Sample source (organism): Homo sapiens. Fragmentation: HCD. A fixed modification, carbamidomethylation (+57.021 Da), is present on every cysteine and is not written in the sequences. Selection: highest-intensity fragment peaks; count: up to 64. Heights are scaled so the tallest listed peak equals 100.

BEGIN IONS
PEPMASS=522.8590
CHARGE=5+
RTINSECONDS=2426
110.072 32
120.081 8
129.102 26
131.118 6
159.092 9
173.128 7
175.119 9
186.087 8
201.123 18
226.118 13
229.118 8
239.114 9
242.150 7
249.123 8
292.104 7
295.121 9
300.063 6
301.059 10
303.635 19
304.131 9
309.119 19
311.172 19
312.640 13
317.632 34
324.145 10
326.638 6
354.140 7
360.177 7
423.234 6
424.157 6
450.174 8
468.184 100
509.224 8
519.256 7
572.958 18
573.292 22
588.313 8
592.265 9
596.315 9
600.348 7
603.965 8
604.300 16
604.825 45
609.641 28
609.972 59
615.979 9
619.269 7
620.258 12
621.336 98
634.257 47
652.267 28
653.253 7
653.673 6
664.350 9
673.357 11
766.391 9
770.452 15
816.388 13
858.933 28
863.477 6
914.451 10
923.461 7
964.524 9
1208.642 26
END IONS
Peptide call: HTDNPSIQGQWHPFTNKPTTFR at M+1, 0.90
Modifications: none
Molecular formula: C117H169N35O34
Explained intensity: 66%
Bonds covered: 13 of 21
Protein: Large ribosomal subunit protein mL43 (MRPL43, Q8N983)
Location: 120-141
Observed mass: 2609.259 Da (M+1 peak)
Residues whose order the peaks leave open: H1-T2, P5-S6, I7-Q8, G9-Q10, P13-F14, N16-K17, P18-T19, T20-F21
Ions assigned:
110.072: imm. H
120.081: imm. F
159.092: imm. W
173.128: internal SI-28
175.119: y1
186.087: internal QG
201.123: internal SI
239.114: b2
242.150: internal IQ
249.123: internal FT
311.172: y5^2
317.632: b6-18^2
324.145: internal WH
326.638: b6^2
354.140: b3
423.234: y3
450.174: b4-18
468.184: b4
509.224: internal GQWH
519.256: parent-17^5
572.958: y14^3
573.292: y14^3 isotope
588.313: internal PFTNK
596.315: y10-17^2
604.825: y10^2
621.336: y5
634.257: b6-18
652.267: b6
664.350: y11-18^2
673.357: y11^2
766.391: y12^2
858.933: y14^2
863.477: y7
914.451: y15-17^2
964.524: y8
1208.642: y10